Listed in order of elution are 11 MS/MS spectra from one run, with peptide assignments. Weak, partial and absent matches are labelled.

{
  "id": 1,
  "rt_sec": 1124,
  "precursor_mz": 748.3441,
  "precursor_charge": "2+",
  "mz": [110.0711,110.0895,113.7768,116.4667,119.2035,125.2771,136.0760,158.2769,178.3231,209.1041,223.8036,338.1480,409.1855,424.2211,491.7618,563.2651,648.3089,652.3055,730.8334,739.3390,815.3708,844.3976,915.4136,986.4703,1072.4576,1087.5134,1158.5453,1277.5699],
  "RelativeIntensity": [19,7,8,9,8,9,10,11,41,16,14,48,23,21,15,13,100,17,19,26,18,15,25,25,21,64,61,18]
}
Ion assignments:
110.0711,immonium H
136.0760,immonium Y
209.1041,int HA
338.1480,b3
409.1855,b4
424.2211,y3
563.2651,b6-H2O
648.3089,y11++
652.3055,b7
739.3390,p-H2O++
815.3708,b8
844.3976,y6
915.4136,y7
986.4703,y8
1072.4576,b10
1087.5134,y9
1158.5453,y10
Proposed sequence: AEHATAAYQQ[+0.9840]YNK [65%] or AEHATAAYQ[+0.9840]QYNK [30%]
Observed mass: 1494.674 Da

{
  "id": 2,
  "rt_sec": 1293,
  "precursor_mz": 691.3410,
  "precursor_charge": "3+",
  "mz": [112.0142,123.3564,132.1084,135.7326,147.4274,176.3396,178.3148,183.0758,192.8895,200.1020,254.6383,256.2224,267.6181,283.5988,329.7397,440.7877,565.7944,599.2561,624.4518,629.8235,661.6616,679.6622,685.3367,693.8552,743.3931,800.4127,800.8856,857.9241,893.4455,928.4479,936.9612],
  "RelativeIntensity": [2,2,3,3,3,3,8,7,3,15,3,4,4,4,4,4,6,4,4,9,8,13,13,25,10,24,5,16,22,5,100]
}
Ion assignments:
183.0758,b2-NH3
200.1020,b2
565.7944,y11++
629.8235,y12++
685.3367,p-H2O+++
693.8552,y13++
743.3931,y14++
800.4127,y15++
857.9241,y16++
893.4455,y17++
928.4479,y18-NH3++
936.9612,y18++
Proposed sequence: AQSADNVQQTTSSAARPSPR [90%]
Explained intensity: 75% | Cleavages seen: 8 of 19 | Observed mass: 2071.001 Da

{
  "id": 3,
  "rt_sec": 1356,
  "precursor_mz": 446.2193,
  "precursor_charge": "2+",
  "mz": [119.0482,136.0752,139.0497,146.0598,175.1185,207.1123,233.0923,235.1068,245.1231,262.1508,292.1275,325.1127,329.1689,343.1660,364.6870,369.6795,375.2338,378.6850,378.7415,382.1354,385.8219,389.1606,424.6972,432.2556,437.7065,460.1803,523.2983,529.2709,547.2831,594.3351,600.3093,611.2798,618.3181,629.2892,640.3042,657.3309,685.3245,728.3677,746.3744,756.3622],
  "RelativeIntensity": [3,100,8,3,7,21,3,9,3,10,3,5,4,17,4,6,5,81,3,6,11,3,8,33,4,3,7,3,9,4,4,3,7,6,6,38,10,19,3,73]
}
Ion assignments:
136.0752,immonium Y
175.1185,y1
207.1123,a2
235.1068,b2
245.1231,y2-NH3
262.1508,y2
292.1275,b3
329.1689,y7++
364.6870,y8++
375.2338,y3
432.2556,y4
437.7065,p-NH3++
460.1803,b5
529.2709,y5
600.3093,y6
640.3042,y7-NH3
657.3309,y7
728.3677,y8
Proposed sequence: YAGAD[-18.0106]GLSR [70%]
Observed mass: 890.424 Da

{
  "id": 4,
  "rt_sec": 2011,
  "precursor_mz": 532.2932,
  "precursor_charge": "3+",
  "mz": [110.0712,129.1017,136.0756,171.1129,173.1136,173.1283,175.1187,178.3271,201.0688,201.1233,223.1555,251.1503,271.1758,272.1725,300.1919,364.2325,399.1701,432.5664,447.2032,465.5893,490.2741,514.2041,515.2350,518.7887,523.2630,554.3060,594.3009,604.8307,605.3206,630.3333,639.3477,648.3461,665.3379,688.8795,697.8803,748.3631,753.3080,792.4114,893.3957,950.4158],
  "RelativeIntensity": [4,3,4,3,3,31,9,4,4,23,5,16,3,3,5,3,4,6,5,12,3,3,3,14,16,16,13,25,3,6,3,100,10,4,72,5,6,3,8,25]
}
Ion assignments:
110.0712,immonium H
173.1283,a2
175.1187,y1
201.1233,b2
300.1919,b3
364.2325,y6++
432.5664,y12+++
465.5893,y13+++
490.2741,y8++
518.7887,y9++
554.3060,y10++
604.8307,y11++
648.3461,y12++
688.8795,y13-H2O++
697.8803,y13++
Proposed sequence: SLVSTAGHDSIRPVR [99%]
Explained intensity: 67% | Cleavages seen: 8 of 14 | Observed mass: 1593.858 Da

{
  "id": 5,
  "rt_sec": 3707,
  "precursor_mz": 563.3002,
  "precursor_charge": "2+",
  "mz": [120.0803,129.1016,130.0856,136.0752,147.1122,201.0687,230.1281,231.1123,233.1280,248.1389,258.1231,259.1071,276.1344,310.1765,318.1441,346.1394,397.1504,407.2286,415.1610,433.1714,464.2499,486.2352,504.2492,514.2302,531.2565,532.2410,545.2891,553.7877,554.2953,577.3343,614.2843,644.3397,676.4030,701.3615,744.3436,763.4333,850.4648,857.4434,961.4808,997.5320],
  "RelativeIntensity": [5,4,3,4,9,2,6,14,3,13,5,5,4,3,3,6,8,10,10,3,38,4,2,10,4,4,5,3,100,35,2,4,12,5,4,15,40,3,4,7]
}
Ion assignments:
120.0803,immonium F
129.1016,y1-H2O
130.0856,y1-NH3
136.0752,immonium Y
147.1122,y1
248.1389,a2
258.1231,b2-H2O
259.1071,b2-NH3
276.1344,b2
310.1765,y2
318.1441,int GPY
346.1394,b3-NH3
407.2286,y3
433.1714,b4-NH3
464.2499,y4
531.2565,b5-H2O
532.2410,b5-NH3
554.2953,p-H2O++
577.3343,y5
644.3397,b6-H2O
676.4030,y6
701.3615,b7-H2O
763.4333,y7
850.4648,y8
961.4808,b9-H2O
997.5320,y9
Proposed sequence: QFSSVLGPYK [99%]
Explained intensity: 81% | Cleavages seen: 9 of 9 | Observed mass: 1124.586 Da

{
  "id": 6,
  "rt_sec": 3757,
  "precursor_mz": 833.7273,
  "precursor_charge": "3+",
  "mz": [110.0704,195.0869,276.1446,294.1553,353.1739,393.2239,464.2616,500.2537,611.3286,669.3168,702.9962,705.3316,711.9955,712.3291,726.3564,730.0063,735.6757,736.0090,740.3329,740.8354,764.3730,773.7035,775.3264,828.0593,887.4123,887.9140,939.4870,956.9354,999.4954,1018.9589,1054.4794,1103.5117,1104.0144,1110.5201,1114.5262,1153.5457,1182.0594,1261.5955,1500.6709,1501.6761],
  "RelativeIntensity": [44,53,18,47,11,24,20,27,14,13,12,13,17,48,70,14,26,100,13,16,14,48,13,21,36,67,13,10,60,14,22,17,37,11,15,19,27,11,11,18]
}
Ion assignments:
110.0704,immonium H
195.0869,b2
276.1446,b3-H2O
294.1553,b3
393.2239,b4
464.2616,b5
500.2537,y8++
611.3286,b6
726.3564,b7
736.0090,y19+++
887.4123,y15++
887.9140,y15++ M+1
999.4954,y8
1103.5117,y19++
1104.0144,y19++ M+1
1110.5201,b11
1114.5262,y9
1261.5955,y10
1500.6709,b14
1501.6761,y12-NH3
Proposed sequence: HGVVAFDPTGEQFDPNRHEALY [90%]
Explained intensity: 65% | Cleavages seen: 10 of 21 | Observed mass: 2498.160 Da

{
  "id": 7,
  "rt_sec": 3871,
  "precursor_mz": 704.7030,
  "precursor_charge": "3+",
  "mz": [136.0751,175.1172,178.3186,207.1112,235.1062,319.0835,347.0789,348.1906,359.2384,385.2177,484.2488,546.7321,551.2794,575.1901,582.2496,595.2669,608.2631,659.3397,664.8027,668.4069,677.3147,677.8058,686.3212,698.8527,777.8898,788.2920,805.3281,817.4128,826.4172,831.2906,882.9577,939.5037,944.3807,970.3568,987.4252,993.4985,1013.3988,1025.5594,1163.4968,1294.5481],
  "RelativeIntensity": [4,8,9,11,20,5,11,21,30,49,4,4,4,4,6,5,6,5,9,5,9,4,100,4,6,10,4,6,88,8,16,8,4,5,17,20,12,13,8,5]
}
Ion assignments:
136.0751,immonium Y
175.1172,y1
207.1112,a2
235.1062,b2
348.1906,b3
698.8527,y13++
777.8898,y15++
817.4128,y16-H2O++
826.4172,y16++
882.9577,y17++
939.5037,y18++
993.4985,y9
Proposed sequence: AYLLPSASSTKPDFTTLSGR [90%]
Explained intensity: 37% | Cleavages seen: 7 of 19 | Observed mass: 2111.087 Da

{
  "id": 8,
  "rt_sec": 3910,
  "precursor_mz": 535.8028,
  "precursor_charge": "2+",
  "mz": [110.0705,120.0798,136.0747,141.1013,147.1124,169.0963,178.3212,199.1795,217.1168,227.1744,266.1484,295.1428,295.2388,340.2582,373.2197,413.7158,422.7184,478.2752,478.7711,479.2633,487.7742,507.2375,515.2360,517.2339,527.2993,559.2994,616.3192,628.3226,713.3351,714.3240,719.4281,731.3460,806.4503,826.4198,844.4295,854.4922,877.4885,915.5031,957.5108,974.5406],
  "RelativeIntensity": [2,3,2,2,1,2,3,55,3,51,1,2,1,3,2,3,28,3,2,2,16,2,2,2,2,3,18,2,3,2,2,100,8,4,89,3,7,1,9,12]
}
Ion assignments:
199.1795,a2
217.1168,y2
227.1744,b2
340.2582,b3
373.2197,y3
413.7158,y7-H2O++
422.7184,y7++
479.2633,y8++
515.2360,int N[+0.9840]GWR
559.2994,y4
616.3192,y5
713.3351,y6-H2O
714.3240,y6-NH3
731.3460,y6
826.4198,y7-H2O
844.4295,y7
854.4922,b7
957.5108,y8
Proposed sequence: LLIN[+0.9840]GWRPT [99%]
Explained intensity: 83% | Cleavages seen: 7 of 8 | Observed mass: 1069.591 Da

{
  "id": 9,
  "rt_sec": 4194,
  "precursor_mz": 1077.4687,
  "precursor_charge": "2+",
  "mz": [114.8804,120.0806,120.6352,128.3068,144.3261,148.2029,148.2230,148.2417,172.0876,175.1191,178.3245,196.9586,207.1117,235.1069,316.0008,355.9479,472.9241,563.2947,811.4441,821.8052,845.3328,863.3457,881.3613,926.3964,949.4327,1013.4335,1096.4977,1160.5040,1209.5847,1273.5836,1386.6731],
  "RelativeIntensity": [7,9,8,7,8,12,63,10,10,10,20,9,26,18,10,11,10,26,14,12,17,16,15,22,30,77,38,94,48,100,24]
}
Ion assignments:
120.0806,immonium F
175.1191,y1
207.1117,a2
235.1069,b2
563.2947,y5
863.3457,b8-H2O
881.3613,b8
926.3964,y8
949.4327,y9-CH4SO
1013.4335,y9
1160.5040,y10
1209.5847,y11-CH4SO
1273.5836,y11
1386.6731,y12
Proposed sequence: SFESDDSILFSSM[+15.9949]EGPAYR [90%]
Explained intensity: 66% | Cleavages seen: 8 of 18 | Observed mass: 2152.923 Da

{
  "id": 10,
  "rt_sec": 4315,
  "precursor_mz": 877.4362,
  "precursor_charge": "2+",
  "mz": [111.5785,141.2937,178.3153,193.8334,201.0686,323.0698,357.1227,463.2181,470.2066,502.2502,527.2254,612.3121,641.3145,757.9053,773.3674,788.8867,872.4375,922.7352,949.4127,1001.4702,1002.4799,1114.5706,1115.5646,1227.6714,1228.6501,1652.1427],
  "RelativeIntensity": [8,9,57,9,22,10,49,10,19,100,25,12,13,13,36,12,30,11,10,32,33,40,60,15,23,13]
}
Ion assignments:
357.1227,int C[+125.0477]Q
470.2066,int C[+125.0477]QI
502.2502,y4
527.2254,b4
641.3145,y6-NH3
773.3674,y7
872.4375,y8
1001.4702,y9
1002.4799,y9 M+1
1114.5706,y10
Proposed sequence: AVC[+125.0477]QILEVN[+0.9840]GVPEEK [85%]
Explained intensity: 56% | Cleavages seen: 6 of 14 | Observed mass: 1752.858 Da

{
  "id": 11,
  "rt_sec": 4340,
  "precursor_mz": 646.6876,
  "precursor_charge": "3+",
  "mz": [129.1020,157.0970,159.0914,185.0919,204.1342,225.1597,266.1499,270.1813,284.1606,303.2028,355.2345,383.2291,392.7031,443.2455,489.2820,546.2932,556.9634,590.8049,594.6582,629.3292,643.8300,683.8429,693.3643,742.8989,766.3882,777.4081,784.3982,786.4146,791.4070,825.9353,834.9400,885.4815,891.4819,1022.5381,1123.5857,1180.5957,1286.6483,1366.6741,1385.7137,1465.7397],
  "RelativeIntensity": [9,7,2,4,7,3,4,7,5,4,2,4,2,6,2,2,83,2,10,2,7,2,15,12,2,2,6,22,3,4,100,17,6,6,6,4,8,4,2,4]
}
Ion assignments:
129.1020,a2
157.0970,b2
159.0914,immonium W
185.0919,int PS
204.1342,y2
266.1499,int PSV-H2O
270.1813,b3
284.1606,int PSV
303.2028,y3
383.2291,int PSVV
443.2455,y8++
489.2820,y4
546.2932,int PSVVY
556.9634,y15+++
594.6582,y16+++
643.8300,y11++
693.3643,y12++
742.8989,y13++
777.4081,y14-H2O++
786.4146,y14++
825.9353,y15-H2O++
834.9400,y15++
885.4815,y8
891.4819,y16++
1022.5381,y9
1123.5857,y10
1286.6483,y11
1385.7137,y12
Proposed sequence: GVIPSVVYTHPEVAWVGK [99%]
Explained intensity: 91% | Cleavages seen: 12 of 17 | Observed mass: 1937.041 Da

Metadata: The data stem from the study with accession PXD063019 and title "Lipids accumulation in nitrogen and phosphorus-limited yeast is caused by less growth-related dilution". The study covers Yarrowia lipolytica and Rhodotorula toruloides. Recorded for this sample: strain: IFO0880; material: cells; method: label-free data-dependent acquisition, Orbitrap Fusion Lumos. Proteolysis was carried out with trypsin. Peptides were fragmented with HCD.